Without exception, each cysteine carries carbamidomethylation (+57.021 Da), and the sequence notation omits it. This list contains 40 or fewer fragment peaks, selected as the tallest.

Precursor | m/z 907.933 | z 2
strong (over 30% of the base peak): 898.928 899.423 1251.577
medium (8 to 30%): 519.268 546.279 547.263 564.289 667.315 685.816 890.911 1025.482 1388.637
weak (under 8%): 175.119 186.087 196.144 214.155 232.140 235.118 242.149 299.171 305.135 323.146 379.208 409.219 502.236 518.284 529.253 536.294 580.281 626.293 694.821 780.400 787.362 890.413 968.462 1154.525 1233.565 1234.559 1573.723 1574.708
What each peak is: {"y1+": 175.119, "y2+": 232.140, "y3+": 379.208, "y5+": 580.281, "y6+": 667.315, "y7+": 780.400, "y9+": 968.462, "y10+": 1025.482, "y11+": 1154.525, "y12+": 1251.577, "y12++": 626.293, "y13+": 1388.637, "y13++": 694.821, "y15+": 1573.723, "y15++": 787.362, "b2+": 242.149, "b3+": 299.171, "b5+": 564.289, "y12-H2O+": 1233.565, "y12-NH3+": 1234.559, "y13-H2O++": 685.816, "b4-H2O+": 409.219, "b5-H2O+": 546.279, "b5-NH3+": 547.263, "a2+": 214.155, "a5+": 536.294, "parent-H2O++": 898.928, "parent-NH3++": 899.423, "internal GQ": 186.087, "internal HP": 235.118, "internal GQH": 323.146}
Candidate sequences: {"QIGQHPEGGMISSNFGR": "99%"}
PTMs: none
Calculated monoisotopic mass: 1813.8530 Da
Backbone bonds with an ion: 13 of 16
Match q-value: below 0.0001
Protein: DNA topoisomerase 1 (topA, Q5LNX4)
Measured neutral mass: 1813.851 Da
Order not shown by the fragments: Q1-I2, G9-M10, S13-N14

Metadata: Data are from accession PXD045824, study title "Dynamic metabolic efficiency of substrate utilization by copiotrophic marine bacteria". The study's record names Alteromonas macleodii and Ruegeria pomeroyi DSS-3. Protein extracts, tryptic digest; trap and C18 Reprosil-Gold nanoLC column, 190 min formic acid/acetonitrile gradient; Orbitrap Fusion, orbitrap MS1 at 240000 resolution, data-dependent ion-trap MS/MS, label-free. Sample conditions: strain: DSS-3; material: cells; medium: glucose + acetate. The proteins underwent trypsin digestion. Measured on Orbitrap Fusion.